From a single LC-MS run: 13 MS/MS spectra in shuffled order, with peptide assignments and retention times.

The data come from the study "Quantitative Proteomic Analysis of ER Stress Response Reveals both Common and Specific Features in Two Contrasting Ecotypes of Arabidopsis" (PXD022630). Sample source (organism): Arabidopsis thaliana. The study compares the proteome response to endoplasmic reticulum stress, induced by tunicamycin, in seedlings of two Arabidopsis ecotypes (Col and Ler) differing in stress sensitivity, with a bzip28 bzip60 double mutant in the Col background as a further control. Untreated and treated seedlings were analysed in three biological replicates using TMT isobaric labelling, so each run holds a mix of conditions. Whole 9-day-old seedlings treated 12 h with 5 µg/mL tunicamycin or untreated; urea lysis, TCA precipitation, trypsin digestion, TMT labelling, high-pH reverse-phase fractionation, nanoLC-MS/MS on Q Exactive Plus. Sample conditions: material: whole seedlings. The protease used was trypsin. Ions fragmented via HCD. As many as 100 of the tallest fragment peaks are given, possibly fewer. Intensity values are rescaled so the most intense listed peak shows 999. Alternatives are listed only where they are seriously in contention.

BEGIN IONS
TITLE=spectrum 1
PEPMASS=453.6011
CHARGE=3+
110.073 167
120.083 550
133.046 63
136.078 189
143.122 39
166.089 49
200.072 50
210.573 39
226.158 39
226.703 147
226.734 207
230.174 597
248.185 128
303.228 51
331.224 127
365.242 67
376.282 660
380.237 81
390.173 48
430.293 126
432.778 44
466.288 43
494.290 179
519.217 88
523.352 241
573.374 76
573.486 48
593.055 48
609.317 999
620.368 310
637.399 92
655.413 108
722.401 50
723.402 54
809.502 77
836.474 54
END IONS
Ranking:
#1 (tmt)-TYDLNFK(tmt) (secure)
Peak assignments:
imm F 120.083
imm Y 136.078
tag ion 230.174
a1 303.228
b1 331.224
y1 376.282
b2 494.290
y2 523.352
b3 609.317
y3-NH3 620.368
y3 637.399
b4 722.401
tR = 26.3 min

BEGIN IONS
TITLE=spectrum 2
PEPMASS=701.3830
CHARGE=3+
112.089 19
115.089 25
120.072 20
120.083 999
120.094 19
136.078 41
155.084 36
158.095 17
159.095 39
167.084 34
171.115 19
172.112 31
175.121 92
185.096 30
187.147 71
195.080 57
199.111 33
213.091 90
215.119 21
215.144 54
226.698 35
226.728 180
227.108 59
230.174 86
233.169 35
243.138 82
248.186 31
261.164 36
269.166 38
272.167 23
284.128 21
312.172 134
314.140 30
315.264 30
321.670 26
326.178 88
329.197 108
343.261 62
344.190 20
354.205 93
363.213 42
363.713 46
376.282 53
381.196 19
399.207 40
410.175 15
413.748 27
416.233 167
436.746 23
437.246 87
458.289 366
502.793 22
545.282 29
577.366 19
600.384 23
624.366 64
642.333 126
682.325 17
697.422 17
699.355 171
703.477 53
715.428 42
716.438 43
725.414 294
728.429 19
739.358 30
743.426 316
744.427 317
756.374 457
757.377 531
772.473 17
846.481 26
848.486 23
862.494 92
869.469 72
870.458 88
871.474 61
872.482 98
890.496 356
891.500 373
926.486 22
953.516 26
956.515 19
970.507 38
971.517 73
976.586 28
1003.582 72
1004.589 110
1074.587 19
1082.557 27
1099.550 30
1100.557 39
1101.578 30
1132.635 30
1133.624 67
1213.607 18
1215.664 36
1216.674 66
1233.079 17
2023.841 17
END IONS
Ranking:
#1 (tmt)-IDPSTFLETLGGPESPGR (secure)
Peak assignments:
imm R-NH3 112.089
imm F 120.083
int GP 155.084
y1-NH3 158.095
int PS-H2O 167.084
int LG 171.115
y1 175.121
int PS 185.096
int TL-CO 187.147
int PE-CO 199.111
int DP 213.091
y2-NH3 215.119
int TL 215.144
int PE 227.108
tag ion 230.174
int FL-CO 233.169
int LE 243.138
int FL 261.164
int TLG 272.167
int GPE 284.128
y3-NH3 312.172
int PES 314.140
a1 315.264
y6²⁺ 321.670
int LET-H2O 326.178
y3 329.197
b1 343.261
int LET 344.190
y4-NH3 399.207
y4 416.233
b2 458.289
y5 545.282
b4-H2O 624.366
y6 642.333
y7-NH3 682.325
y7 699.355
a5 715.428
b5-H2O 725.414
y8-NH3 739.358
b5 743.426
y8 756.374
a6 862.494
y9 869.469
b6-H2O 872.482
b6 890.496
b6 iso1 891.500
y10 970.507
b7 1003.582
y11 1099.550
y11 iso1 1100.557
y11 iso2 1101.578
b8 1132.635
b9-H2O 1215.664
tR = 47.0 min

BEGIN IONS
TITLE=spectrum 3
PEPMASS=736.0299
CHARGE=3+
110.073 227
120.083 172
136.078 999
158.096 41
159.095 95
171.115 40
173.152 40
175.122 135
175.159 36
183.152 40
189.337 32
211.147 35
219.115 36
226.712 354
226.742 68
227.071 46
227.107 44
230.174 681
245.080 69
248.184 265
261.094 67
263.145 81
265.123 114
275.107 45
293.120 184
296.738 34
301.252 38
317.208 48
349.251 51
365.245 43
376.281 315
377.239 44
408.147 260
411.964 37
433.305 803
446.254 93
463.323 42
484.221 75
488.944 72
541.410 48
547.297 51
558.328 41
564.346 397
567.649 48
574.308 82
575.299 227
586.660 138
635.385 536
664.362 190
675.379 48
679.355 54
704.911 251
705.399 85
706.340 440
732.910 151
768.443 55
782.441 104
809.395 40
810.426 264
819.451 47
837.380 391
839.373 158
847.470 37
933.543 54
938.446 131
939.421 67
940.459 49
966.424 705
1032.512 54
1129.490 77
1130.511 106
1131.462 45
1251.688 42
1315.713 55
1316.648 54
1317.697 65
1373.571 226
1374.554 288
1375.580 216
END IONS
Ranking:
#1 (tmt)-SEEMMEYEDVVAMGK(tmt) (secure)
Peak assignments:
imm Y 136.078
int VA 171.115
int ED-H2O 227.071
tag ion 230.174
int ED 245.080
int EM 261.094
int EY-CO 265.123
int EY-H2O 275.107
int EY 293.120
b1 317.208
y1 376.281
int YED 408.147
y2 433.305
b2 446.254
a3 547.297
y3 564.346
b3 575.299
y4 635.385
b4 706.340
a5 809.395
b5 837.380
b6 966.424
b7 1129.490
b7 iso1 1130.511
b9 1373.571
b9 iso1 1374.554
b9 iso2 1375.580
tR = 34.6 min

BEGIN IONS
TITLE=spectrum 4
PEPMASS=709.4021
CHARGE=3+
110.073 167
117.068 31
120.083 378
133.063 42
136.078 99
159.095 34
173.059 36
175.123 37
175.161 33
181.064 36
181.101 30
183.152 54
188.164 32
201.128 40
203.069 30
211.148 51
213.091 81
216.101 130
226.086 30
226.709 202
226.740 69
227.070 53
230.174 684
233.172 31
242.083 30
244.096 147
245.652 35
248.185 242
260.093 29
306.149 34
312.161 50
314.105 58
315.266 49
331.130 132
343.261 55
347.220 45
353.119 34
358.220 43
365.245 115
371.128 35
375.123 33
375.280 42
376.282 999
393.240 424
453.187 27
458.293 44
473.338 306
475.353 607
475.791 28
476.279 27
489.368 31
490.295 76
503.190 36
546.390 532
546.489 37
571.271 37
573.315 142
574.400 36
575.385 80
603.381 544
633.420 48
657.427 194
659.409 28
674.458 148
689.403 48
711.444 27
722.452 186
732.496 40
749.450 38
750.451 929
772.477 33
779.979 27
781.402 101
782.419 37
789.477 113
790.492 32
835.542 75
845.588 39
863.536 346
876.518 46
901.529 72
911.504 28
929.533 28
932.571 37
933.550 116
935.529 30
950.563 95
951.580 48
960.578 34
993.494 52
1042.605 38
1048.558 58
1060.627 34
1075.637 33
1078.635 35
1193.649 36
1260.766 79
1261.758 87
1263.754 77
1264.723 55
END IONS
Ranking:
#1 (tmt)-YPLFISQDGSDQAVK(tmt) (secure)
Peak assignments:
imm F 120.083
imm Y 136.078
int DG 173.059
int PL-CO 183.152
int IS 201.128
int SD 203.069
int PL 211.148
int SQ 216.101
tag ion 230.174
int DGS-H2O 242.083
int QD 244.096
int DGS 260.093
int SQD 331.130
int PLF 358.220
a1 365.245
int DGSD 375.123
y1 376.282
b1 393.240
y2 475.353
b2 490.295
y3 546.390
a3 575.385
b3 603.381
y4-NH3 657.427
y4 674.458
a4 722.452
b4 750.451
y5 789.477
y5 iso1 790.492
a5 835.542
b5 863.536
y6 876.518
b6-H2O 932.571
y7 933.550
b6 950.563
b6 iso1 951.580
y8 1048.558
b7-H2O 1060.627
b7 1078.635
b8 1193.649
tR = 34.0 min

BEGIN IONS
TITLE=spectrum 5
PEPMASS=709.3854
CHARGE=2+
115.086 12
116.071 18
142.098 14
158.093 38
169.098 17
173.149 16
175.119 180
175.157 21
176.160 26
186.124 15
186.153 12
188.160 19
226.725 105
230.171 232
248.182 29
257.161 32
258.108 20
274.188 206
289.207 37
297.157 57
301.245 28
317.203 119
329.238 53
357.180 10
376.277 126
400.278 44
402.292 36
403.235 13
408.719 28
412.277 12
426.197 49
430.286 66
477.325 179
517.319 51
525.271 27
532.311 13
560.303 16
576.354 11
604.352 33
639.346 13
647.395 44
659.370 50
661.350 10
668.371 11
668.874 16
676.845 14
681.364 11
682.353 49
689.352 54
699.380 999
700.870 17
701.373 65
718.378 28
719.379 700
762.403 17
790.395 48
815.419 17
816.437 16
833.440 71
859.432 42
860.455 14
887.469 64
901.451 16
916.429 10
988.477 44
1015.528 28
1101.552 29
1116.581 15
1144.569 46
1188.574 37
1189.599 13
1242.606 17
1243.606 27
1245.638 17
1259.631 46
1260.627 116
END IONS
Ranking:
#1 (tmt)-SLSSDPAQEVR (secure)
Peak assignments:
y1-NH3 158.093
int PA 169.098
y1 175.119
tag ion 230.171
y2-NH3 257.161
int QE 258.108
y2 274.188
a1 289.207
int PAQ 297.157
b1 317.203
int QEV 357.180
a2 402.292
y3 403.235
b2-H2O 412.277
int PAQE 426.197
b2 430.286
b3 517.319
int PAQEV 525.271
a4 576.354
b4 604.352
y6-H2O 681.364
y6-NH3 682.353
y6 699.380
p-NH3²⁺ 700.870
b5-H2O 701.373
b5 719.379
b6 816.437
b7 887.469
y9 988.477
b8 1015.528
y10 1101.552
a9 1116.581
b9 1144.569
tR = 10.5 min

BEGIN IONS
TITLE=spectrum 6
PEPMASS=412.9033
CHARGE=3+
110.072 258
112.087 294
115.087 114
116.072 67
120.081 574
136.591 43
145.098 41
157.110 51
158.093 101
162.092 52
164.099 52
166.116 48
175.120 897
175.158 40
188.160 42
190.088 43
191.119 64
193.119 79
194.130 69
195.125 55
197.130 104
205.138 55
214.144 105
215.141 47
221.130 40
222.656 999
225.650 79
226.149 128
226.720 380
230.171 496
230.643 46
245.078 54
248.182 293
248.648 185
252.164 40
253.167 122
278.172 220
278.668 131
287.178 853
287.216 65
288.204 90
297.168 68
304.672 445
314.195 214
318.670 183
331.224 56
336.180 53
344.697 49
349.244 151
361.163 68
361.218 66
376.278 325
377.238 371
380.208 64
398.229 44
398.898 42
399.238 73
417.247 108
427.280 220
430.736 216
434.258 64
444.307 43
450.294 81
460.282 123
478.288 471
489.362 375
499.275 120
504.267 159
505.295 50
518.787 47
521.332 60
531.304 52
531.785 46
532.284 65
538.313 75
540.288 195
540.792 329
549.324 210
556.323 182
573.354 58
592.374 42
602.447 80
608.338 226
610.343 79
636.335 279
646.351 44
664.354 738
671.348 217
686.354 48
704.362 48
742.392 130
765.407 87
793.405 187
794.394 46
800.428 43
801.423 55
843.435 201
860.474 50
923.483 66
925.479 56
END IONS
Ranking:
#1 (tmt)-FTADELRR (secure)
Peak assignments:
imm R-NH3 112.087
imm F 120.081
y1-H2O 157.110
y1-NH3 158.093
y2²⁺ 166.116
y1 175.120
y3-NH3²⁺ 214.144
y3²⁺ 222.656
tag ion 230.171
int DE 245.078
y4-H2O²⁺ 278.172
y4-NH3²⁺ 278.668
y4²⁺ 287.178
y2-NH3 314.195
y2 331.224
y5-NH3²⁺ 336.180
y5²⁺ 344.697
a1 349.244
b1 377.238
y6²⁺ 380.208
int ELR 399.238
y3-NH3 427.280
y7²⁺ 430.736
y3 444.307
a2 450.294
b2-H2O 460.282
b2 478.288
a3 521.332
b3-H2O 531.304
b7²⁺ 531.785
b3 549.324
y4-NH3 556.323
y4 573.354
b4-H2O 646.351
b4 664.354
y5-NH3 671.348
y6-NH3 742.392
a5 765.407
b5 793.405
y7-NH3 843.435
y7 860.474
tR = 11.5 min

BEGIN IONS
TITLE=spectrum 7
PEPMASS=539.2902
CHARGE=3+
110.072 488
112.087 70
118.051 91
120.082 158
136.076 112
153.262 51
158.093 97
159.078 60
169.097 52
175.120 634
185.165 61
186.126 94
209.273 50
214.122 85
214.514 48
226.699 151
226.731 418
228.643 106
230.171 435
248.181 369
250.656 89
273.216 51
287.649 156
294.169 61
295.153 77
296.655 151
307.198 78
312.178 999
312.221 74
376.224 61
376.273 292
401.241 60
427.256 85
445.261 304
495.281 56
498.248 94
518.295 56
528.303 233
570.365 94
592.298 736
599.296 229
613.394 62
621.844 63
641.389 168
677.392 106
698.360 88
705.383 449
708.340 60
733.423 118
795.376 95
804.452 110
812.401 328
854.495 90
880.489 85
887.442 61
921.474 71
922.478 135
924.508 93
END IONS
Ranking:
#1 (tmt)-NTM(ox)LVNVTADHR (secure)
Peak assignments:
imm H 110.072
imm R-NH3 112.087
y1-NH3 158.093
y1 175.120
int VN-CO 186.126
int VN 214.122
tag ion 230.171
y2-H2O 294.169
y2-NH3 295.153
y2 312.178
b2-H2O 427.256
b2 445.261
y4 498.248
b3-CH4SO 528.303
b3 592.298
y5 599.296
b4-CH4SO 641.389
a4 677.392
y6 698.360
b4 705.383
y7-NH3 795.376
b5 804.452
y7 812.401
b6-CH4SO 854.495
tR = 10.1 min

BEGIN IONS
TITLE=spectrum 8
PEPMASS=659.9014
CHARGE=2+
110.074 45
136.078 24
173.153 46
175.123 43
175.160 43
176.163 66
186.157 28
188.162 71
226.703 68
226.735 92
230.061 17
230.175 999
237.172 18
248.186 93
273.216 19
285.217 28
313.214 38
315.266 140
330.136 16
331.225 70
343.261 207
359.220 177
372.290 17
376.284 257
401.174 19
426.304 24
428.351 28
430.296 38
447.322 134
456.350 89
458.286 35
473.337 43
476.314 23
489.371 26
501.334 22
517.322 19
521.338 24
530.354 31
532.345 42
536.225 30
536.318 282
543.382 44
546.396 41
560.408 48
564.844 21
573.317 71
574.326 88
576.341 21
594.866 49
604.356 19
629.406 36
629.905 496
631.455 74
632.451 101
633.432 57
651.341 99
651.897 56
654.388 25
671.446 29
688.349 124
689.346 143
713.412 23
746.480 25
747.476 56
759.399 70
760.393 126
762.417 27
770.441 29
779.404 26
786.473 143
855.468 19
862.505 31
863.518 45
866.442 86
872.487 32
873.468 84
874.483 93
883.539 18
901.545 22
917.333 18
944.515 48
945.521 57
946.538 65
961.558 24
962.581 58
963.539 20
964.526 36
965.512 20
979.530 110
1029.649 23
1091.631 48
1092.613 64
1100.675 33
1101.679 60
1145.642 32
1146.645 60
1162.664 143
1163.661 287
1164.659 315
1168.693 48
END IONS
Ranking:
#1 (tmt)-EVDDAIAK(tmt) (secure)
Peak assignments:
tag ion 230.175
a1 331.225
b1 359.220
y1 376.284
a2 430.296
y2 447.322
b2 458.286
y3-NH3 543.382
y3 560.408
b3 573.317
y4 631.455
b4 688.349
y5 746.480
b5 759.399
b6 872.487
tR = 14.9 min

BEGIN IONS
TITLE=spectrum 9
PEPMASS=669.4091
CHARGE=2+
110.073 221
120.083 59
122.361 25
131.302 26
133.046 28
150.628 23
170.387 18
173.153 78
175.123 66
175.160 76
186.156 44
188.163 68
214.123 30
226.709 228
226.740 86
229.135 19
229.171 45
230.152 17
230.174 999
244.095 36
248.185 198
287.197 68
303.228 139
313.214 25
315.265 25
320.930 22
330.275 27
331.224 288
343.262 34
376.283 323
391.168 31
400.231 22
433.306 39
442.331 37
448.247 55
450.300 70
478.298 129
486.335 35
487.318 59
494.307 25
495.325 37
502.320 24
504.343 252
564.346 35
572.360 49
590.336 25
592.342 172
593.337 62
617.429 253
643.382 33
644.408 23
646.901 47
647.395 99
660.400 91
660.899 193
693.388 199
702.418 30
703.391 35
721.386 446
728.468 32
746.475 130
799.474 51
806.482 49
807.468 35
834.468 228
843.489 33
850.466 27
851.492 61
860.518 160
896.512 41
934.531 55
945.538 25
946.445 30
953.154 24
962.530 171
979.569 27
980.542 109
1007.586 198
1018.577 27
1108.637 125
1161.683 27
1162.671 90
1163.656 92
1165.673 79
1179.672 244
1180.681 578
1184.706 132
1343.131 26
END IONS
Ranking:
#1 (tmt)-TFNELQK(tmt) (secure)
Peak assignments:
imm F 120.083
tag ion 230.174
a1 303.228
b1 331.224
y1 376.283
int FNE 391.168
a2 450.300
b2 478.298
y2-H2O 486.335
y2-NH3 487.318
y2 504.343
a3 564.346
b3 592.342
b3 iso1 593.337
y3 617.429
p-H2O²⁺ 660.400
p-NH3²⁺ 660.899
a4 693.388
b4 721.386
y4-H2O 728.468
y4 746.475
a5 806.482
b5 834.468
y5-NH3 843.489
y5 860.518
a6 934.531
b6 962.530
y6 1007.586
tR = 18.3 min

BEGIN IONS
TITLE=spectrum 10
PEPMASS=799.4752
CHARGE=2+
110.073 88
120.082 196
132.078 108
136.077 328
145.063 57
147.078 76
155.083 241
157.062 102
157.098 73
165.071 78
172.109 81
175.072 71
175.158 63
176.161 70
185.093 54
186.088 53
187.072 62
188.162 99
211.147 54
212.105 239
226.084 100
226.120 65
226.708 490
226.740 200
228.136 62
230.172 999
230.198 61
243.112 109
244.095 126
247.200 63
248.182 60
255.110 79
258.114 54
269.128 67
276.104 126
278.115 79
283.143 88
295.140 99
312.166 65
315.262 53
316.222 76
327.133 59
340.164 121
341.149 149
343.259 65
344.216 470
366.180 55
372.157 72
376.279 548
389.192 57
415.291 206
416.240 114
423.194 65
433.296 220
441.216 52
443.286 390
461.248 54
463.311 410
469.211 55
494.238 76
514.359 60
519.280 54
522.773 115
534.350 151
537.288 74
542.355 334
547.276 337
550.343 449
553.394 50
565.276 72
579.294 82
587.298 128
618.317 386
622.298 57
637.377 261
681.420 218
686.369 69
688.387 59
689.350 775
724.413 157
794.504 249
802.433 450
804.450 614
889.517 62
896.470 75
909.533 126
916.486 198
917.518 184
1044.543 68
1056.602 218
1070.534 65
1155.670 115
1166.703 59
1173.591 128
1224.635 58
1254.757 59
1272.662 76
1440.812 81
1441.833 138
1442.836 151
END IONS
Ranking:
#1 (tmt)-NVVFDIFTGK(tmt) (secure)
Peak assignments:
imm F 120.082
tag ion 230.172
a1 316.222
b1 344.216
y1 376.279
a2 415.291
y2 433.296
b2 443.286
int VVFD 461.248
a3 514.359
y3 534.350
b3 542.355
y4 681.420
y5 794.504
b5 804.450
y6 909.533
y7 1056.602
y8 1155.670
tR = 45.2 min

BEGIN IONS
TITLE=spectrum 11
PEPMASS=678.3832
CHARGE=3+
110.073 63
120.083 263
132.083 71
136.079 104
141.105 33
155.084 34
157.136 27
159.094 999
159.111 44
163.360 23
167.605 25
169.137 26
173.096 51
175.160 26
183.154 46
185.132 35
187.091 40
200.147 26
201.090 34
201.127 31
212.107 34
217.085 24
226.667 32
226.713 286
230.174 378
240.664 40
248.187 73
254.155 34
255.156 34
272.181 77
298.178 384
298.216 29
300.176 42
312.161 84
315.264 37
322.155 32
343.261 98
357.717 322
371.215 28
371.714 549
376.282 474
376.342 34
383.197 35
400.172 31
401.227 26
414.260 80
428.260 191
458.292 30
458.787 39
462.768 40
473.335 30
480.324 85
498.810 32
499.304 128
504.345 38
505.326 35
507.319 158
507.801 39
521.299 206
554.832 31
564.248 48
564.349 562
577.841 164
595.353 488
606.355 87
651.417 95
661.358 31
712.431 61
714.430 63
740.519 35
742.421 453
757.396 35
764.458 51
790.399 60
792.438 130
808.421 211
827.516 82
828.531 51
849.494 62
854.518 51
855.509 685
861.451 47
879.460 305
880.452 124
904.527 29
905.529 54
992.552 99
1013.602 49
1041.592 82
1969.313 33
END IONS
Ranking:
#1 (tmt)-IHDFLWLAEDGMK(tmt) (secure)
Peak assignments:
imm H 110.073
imm F 120.083
int LA-CO 157.136
imm W 159.094
int AE-CO 173.096
int LA 185.132
int AE 201.090
tag ion 230.174
b2²⁺ 240.664
int LW-CO 272.181
b3²⁺ 298.178
int LW 300.176
a1 315.264
b1 343.261
int WLA 371.215
b4²⁺ 371.714
y1 376.282
int HDF 400.172
b5²⁺ 428.260
b2 480.324
y2 507.319
b6²⁺ 521.299
y3 564.349
b7²⁺ 577.841
b3 595.353
y4-H2O 661.358
a4 714.430
b4 742.421
y5 808.421
a5 827.516
a5 iso1 828.531
b5 855.509
y6-H2O 861.451
y6 879.460
y6 iso1 880.452
y7 992.552
a6 1013.602
b6 1041.592
tR = 42.6 min

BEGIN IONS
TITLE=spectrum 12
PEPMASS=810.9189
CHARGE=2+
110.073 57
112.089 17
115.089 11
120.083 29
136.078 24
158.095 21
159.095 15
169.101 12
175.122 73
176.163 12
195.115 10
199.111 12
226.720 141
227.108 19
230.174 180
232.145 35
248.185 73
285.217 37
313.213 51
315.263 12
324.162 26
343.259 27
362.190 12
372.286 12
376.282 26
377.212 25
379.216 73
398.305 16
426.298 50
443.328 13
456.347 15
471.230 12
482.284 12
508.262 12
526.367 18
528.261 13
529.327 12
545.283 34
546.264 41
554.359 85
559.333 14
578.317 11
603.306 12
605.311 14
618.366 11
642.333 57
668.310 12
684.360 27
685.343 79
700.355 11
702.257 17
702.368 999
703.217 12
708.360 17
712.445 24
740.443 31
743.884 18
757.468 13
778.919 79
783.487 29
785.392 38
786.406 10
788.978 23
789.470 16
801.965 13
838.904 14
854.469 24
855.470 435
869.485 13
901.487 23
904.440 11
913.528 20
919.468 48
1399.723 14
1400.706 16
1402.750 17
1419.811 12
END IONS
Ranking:
#1 (tmt)-M(ox)LQWDPPEFGR (secure)
Peak assignments:
imm R-NH3 112.089
imm F 120.083
y1-NH3 158.095
imm W 159.095
y1 175.122
int PP 195.115
int PE-CO 199.111
int PE 227.108
tag ion 230.174
y2 232.145
int PPE 324.162
y3-NH3 362.190
b1 377.212
y3 379.216
b2-CH4SO 426.298
int PPEF 471.230
y4 508.262
int PPEFG 528.261
b3-CH4SO 554.359
y5 605.311
b3 618.366
y6-H2O 684.360
y6-NH3 685.343
y6 702.368
b4-CH4SO 740.443
p-CH4SO²⁺ 778.919
b5-CH4SO 855.470
b5 919.468
tR = 31.8 min

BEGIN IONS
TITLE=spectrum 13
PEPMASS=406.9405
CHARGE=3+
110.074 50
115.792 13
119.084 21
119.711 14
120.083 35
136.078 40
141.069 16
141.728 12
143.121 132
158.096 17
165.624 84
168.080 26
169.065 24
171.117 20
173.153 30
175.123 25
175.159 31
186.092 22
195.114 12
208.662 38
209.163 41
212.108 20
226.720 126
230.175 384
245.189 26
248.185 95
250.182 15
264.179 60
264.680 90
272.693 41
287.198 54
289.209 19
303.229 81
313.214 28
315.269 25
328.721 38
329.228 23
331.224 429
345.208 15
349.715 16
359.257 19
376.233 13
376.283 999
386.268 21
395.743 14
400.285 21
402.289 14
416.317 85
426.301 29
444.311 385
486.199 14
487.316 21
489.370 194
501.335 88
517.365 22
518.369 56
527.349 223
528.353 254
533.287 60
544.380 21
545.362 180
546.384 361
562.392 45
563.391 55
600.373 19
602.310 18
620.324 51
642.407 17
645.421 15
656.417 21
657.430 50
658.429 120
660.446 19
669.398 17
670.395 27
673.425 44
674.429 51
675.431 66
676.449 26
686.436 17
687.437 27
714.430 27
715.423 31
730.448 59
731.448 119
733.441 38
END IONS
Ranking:
#1 (tmt)-TLTQGLK(tmt) (secure)
Peak assignments:
int GL-CO 143.121
int QG-CO 158.096
int GL 171.117
int QG 186.092
tag ion 230.175
y2²⁺ 245.189
a1 303.229
b1 331.224
y1-NH3 359.257
y1 376.283
a2 416.317
b2-H2O 426.301
b2 444.311
y2 489.370
a3 517.365
b3-H2O 527.349
b3 545.362
y3 546.384
a4 645.421
y4-NH3 657.430
b4 673.425
b5 730.448
tR = 17.3 min